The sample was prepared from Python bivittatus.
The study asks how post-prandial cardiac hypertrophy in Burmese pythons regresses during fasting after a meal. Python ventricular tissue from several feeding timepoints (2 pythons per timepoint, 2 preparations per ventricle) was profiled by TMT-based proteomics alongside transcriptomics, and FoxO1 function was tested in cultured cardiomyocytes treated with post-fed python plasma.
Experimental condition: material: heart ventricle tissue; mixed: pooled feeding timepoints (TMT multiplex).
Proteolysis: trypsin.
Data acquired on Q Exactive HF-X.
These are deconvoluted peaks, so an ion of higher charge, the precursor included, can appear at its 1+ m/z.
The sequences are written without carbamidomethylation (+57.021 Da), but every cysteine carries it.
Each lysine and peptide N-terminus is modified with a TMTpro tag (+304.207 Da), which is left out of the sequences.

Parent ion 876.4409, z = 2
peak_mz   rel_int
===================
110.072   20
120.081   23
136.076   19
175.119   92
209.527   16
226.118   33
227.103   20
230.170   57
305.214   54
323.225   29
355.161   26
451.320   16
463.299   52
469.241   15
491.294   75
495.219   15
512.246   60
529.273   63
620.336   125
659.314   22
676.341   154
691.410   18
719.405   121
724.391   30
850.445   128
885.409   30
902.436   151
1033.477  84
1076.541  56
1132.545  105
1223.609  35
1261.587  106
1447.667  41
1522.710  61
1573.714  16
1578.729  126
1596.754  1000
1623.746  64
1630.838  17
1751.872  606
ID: WEVMPEFPQER 0.99
Mods: only the fixed ones
Molecular formula: C74[13C]7H119N17[15N]2O22S
Theoretical neutral mass: 1750.8673 Da
Intensity explained: 58%
Cleavages seen: 7 of 10
Protein: Kelch-like protein 41 (KLHL41, A0A9F2N2A7)
Assignments: Imm-F = 120.08, y1 = 175.12, intact tag = 305.21, int(PQE) = 355.16, a1 = 463.30, b1 = 491.29, y4-NH3 = 512.25, y4 = 529.27, b2 = 620.34, y5-NH3 = 659.31, y5 = 676.34, a3 = 691.41, b3 = 719.41, b4 = 850.45, y7-NH3 = 885.41, y7 = 902.44, y8 = 1033.48, b6 = 1076.54, y9 = 1132.55, b7 = 1223.61, y10 = 1261.59, precursor = 1751.87